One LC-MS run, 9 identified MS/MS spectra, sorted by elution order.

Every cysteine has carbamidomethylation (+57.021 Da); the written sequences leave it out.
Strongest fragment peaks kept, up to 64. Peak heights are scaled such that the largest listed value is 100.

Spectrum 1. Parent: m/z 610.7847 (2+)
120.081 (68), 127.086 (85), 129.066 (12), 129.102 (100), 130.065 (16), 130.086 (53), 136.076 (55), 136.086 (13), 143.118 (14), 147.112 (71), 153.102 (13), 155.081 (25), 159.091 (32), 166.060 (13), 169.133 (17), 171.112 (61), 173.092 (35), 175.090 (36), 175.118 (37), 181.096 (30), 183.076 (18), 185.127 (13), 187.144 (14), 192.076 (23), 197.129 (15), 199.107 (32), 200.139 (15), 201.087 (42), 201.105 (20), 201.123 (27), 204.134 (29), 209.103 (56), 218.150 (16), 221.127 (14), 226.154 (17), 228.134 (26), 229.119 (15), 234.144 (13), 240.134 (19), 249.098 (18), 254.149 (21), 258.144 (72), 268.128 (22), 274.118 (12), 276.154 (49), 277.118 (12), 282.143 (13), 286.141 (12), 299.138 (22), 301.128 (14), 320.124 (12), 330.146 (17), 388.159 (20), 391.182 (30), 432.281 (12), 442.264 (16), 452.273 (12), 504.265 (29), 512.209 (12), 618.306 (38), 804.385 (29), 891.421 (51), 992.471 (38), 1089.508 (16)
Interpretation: MPTSWNLDEK (prob. 99%)
Modified residues: none
Molecular formula: C53H81N13O18S
Peak labels: {"y1-18": 129.102, "y2-18": 258.144, "y1": 147.112, "y1-17": 130.086, "y7": 891.421, "y2": 276.154, "y5": 618.306, "y8": 992.471, "immonium W": 159.091, "y3": 391.182, "y4": 504.265, "y6": 804.385, "internal PTS-18": 268.128, "a2": 201.105, "internal SWN": 388.159, "b3": 330.146, "y9": 1089.508, "internal PTS": 286.141}

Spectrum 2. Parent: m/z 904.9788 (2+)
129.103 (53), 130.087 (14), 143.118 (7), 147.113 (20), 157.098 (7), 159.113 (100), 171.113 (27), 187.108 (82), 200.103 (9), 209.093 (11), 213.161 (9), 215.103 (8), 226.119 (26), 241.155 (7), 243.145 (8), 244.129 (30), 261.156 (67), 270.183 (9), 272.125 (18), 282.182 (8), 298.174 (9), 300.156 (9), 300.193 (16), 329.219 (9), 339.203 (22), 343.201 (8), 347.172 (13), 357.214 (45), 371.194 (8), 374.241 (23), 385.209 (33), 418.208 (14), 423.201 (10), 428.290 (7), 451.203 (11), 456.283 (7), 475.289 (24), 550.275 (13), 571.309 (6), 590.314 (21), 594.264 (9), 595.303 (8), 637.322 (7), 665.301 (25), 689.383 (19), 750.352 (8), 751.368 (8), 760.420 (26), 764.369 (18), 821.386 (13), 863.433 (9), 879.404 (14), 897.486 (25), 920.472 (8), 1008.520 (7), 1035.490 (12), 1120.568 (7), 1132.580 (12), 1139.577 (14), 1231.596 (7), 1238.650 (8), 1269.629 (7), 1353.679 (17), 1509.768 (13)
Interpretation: SVIGVDVNQHAVDTINK (prob. 99%)
Modified residues: none
Molecular formula: C77H129N23O27
Peak labels: {"a2": 159.113, "b2": 187.108, "y2": 261.156, "y1-18": 129.103, "b4": 357.214, "internal IGVD": 385.209, "y2-17": 244.129, "internal IG": 171.113, "y7": 760.420, "y8": 897.486, "y4": 475.289, "y3": 374.241, "b4-18": 339.203, "y5": 590.314, "y1": 147.113, "y6": 689.383, "internal GVD": 272.125, "y12": 1353.679, "b3": 300.193, "y10": 1139.577, "y1-17": 130.087, "y14": 1509.768, "internal NQHA": 451.203, "internal HAVD": 423.201, "internal VI": 213.161, "a4": 329.219, "internal VIG": 270.183, "y11": 1238.650, "y2-18": 243.145, "b3-18": 282.182, "internal VD": 215.103, "internal GVDV": 371.194, "y9-17": 1008.520, "b11": 1120.568, "internal IG-28": 143.118, "b5": 456.283, "a5": 428.290, "internal GV": 157.098, "b6": 571.309}

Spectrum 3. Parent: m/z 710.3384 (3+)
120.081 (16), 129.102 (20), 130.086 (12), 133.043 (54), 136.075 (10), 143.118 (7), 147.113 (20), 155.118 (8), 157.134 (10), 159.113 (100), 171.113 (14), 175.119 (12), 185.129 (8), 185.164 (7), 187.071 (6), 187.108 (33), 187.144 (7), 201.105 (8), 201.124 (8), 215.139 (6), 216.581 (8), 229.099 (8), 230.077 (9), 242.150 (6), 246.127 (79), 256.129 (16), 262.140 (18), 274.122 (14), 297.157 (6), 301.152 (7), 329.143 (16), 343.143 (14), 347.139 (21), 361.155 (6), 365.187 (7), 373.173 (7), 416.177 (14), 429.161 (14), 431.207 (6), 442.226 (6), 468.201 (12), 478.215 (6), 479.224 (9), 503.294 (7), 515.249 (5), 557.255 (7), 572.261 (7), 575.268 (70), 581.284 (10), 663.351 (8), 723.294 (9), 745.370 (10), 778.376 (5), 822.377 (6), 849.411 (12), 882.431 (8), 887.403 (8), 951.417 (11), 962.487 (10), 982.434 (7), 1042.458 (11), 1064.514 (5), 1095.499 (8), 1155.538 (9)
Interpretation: SVCISVNDVICHGIPSEDK (prob. 99%)
Modified residues: only the fixed ones
Molecular formula: C88H145N25O32S2
Peak labels: {"a2": 159.113, "y5": 575.268, "immonium C(cam)": 133.043, "b2": 187.108, "b3": 347.139, "y1": 147.113, "y1-18": 129.102, "y2": 262.140, "internal VND": 329.143, "internal PSED": 429.161, "internal CIS-18": 343.143, "internal SVND": 416.177, "internal ICHG": 468.201, "y1-17": 130.086, "y9": 1042.458, "y7": 745.370, "y10": 1155.538, "y8": 882.431, "y3-18": 373.173, "y5-18": 557.255, "internal SVN": 301.152, "y4": 478.215, "internal CIS": 361.155}

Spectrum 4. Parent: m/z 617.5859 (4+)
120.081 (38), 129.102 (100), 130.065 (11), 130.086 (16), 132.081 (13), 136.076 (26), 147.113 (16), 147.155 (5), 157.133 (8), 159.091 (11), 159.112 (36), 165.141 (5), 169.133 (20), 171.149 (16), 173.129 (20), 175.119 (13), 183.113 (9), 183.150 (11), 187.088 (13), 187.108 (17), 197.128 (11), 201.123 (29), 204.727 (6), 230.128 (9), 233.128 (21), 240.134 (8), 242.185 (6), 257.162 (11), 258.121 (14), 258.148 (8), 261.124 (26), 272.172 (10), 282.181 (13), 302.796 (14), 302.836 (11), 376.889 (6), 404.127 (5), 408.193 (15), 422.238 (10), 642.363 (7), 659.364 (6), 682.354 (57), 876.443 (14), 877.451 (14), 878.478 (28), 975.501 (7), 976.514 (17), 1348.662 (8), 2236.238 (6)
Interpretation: ISVVGVYRDEETLKPVPYFQK (prob. 90%)
Modified residues: none
Molecular formula: C115H179N27O33
Peak labels: {"y1-18": 129.102, "y5": 682.354, "immonium F": 120.081, "b2": 201.123, "y7": 878.478, "immonium Y": 136.076, "a2": 173.129, "y1": 147.113, "y1-17": 130.086, "internal PYF": 408.193, "b3-18": 282.181, "y2-18": 257.162, "y3": 422.238, "b2-18": 183.113, "b12": 1348.662, "y2-17": 258.148}

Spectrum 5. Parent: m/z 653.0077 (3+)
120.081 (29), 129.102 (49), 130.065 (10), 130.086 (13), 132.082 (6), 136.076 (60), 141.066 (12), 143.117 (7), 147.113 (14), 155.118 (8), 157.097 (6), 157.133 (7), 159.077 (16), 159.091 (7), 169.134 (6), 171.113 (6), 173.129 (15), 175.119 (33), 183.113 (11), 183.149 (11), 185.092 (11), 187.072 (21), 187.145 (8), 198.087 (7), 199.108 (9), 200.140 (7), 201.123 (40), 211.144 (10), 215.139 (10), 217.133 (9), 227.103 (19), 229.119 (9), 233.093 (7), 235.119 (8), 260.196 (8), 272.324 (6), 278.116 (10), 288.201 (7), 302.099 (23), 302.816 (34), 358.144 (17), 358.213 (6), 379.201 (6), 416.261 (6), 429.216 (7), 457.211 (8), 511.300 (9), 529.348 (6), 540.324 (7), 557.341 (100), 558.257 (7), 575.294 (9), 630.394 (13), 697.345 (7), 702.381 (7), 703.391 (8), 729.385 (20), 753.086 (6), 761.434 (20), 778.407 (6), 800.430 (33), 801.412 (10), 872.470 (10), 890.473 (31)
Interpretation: LSPEMVTANTLAGDPITAR (prob. 90%)
Modified residues: none
Molecular formula: C83H141N23O29S
Peak labels: {"y5": 557.341, "b2": 201.123, "y8": 800.430, "y1": 175.119, "y7": 729.385, "internal PEM": 358.144, "a2": 173.129, "b2-18": 183.113, "internal PEMV": 457.211, "b5": 558.257}
Apparently also in the isolation window: GEDLEMTIQLR [z=2] - b2 187.072, y2 288.201, b3 302.099, y3 416.261, y4 529.348, y5 630.394, y6 761.434, y7 890.473

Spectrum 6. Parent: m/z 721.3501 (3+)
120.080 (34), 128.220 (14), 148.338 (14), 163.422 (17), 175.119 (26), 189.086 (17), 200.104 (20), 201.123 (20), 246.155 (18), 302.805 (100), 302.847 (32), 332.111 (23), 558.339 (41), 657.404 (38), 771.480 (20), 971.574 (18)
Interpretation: SEDAQAEFDAQAELVQALAR (prob. 90%)
Modified residues: none
Molecular formula: C91H144N26O35
Peak labels: {"y5": 558.339, "y6": 657.404, "immonium F": 120.080, "y1": 175.119, "b3": 332.111, "internal AQ": 200.104, "y2": 246.155, "a2": 189.086}

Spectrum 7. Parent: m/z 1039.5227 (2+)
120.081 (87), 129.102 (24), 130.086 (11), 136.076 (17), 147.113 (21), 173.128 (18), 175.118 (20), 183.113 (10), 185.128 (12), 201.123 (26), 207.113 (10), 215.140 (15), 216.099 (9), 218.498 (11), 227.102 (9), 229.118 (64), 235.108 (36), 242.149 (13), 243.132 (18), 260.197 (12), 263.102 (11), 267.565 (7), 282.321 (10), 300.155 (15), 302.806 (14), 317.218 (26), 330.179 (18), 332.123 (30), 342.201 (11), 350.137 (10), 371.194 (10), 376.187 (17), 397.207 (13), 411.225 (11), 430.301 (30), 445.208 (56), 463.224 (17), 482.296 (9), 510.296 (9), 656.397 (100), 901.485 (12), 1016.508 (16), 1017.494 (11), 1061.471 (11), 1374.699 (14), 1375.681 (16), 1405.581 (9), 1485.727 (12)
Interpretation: LDFSIQSSAIDNMPELGLK (prob. 99%)
Modified residues: none
Molecular formula: C91H148N22O31S
Peak labels: {"y6": 656.397, "immonium F": 120.081, "b2": 229.118, "b4-18": 445.208, "internal FS": 235.108, "y4": 430.301, "internal DFS-18": 332.123, "y3": 317.218, "a2": 201.123, "y1-18": 129.102, "y1": 147.113, "internal EL": 243.132, "b4": 463.224, "b3": 376.187, "y9": 1016.508, "internal AID": 300.155, "internal EL-28": 215.140, "y13": 1374.699, "internal PELG": 397.207, "internal IQ": 242.149, "y14-17": 1485.727, "y2": 260.197, "internal AI": 185.128, "y8": 901.485, "y1-17": 130.086, "internal DF": 263.102, "internal DFS": 350.137, "internal FS-28": 207.113, "internal PE": 227.102, "internal QS": 216.099}

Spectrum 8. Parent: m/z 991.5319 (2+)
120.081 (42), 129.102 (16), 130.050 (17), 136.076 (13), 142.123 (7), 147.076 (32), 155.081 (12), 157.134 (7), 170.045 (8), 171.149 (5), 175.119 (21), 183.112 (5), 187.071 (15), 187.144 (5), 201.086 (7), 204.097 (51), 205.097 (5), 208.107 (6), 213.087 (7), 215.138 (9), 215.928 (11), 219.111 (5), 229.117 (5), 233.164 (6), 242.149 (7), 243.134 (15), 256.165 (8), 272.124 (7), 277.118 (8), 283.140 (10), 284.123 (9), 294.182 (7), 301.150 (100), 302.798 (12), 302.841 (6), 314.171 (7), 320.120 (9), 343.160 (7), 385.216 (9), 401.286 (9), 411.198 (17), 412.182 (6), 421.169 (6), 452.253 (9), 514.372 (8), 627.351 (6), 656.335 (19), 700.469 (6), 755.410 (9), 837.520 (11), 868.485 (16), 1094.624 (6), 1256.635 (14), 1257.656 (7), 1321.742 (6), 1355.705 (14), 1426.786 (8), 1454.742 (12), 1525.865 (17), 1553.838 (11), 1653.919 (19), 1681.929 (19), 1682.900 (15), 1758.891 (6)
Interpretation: RVEIEIQGTTEVVVQPGQ (prob. 99%)
Modified residues: none
Molecular formula: C85H144N24O30
Peak labels: {"y3": 301.150, "y2": 204.097, "y1": 147.076, "a15": 1653.919, "b15": 1681.929, "y1-17": 130.050, "y4-18": 411.198, "b7": 868.485, "y2-17": 187.071, "b12": 1355.705, "b11": 1256.635, "b14": 1553.838, "y3-18": 283.140, "b3": 385.216, "y3-17": 284.123, "b5": 627.351, "y4-17": 412.182}

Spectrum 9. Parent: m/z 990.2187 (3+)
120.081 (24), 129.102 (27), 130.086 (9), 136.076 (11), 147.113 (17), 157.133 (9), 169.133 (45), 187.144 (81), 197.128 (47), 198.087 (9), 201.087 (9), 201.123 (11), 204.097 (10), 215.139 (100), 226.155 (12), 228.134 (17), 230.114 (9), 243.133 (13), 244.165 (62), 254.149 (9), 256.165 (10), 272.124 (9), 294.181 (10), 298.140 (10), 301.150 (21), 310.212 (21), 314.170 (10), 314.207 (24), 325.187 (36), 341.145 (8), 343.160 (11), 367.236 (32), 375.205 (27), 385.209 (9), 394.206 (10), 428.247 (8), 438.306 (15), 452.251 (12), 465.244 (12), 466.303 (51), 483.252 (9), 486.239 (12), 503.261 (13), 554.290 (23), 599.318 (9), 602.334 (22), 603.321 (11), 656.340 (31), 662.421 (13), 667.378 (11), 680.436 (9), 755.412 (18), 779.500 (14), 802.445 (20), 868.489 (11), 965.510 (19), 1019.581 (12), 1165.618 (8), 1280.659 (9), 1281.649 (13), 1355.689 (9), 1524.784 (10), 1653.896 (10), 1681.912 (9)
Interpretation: TLVPVLGVPVQSAALSGVDSLYSIVQMPK (prob. 90%)
Modified residues: none
Molecular formula: C135H226N32O40S
Peak labels: {"b2": 215.139, "a2": 187.144, "y2": 244.165, "internal PVLGV": 466.303, "b2-18": 197.128, "internal PVQ": 325.187, "internal PVLG": 367.236, "y1-18": 129.102, "y3": 375.205, "b3": 314.207, "internal PVQSAA": 554.290, "y5": 602.334, "internal LVP": 310.212, "y7": 802.445, "y8": 965.510, "y1": 147.113, "internal VQ": 228.134, "b8": 779.500, "y4": 503.261, "b7-18": 662.421, "y4-17": 486.239, "y2-18": 226.155, "internal LS": 201.123, "immonium Y": 136.076, "y8^2+": 483.252, "b7": 680.436, "internal GVD": 272.124, "y1-17": 130.086, "internal GVP": 254.149, "internal SAA": 230.114, "y11": 1280.659, "internal SIVQ": 428.247, "y10": 1165.618}
Apparently also in the isolation window: AAIEAFIDSVTGALKEGDSVQLVGFGTFK [z=3] - b3 256.165, y2 294.181, b4 385.209, y4 452.251, y5 599.318, y6 656.340, y7 755.412, y8 868.489

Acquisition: Organisms in this study: Candida albicans and Proteus mirabilis HI4320. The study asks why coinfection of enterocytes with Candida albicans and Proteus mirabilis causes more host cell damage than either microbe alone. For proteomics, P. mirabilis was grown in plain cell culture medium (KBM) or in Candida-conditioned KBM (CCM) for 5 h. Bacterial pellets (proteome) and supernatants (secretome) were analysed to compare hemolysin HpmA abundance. Digestion of the proteins employed trypsin. For these measurements the instrument was Q Exactive HF.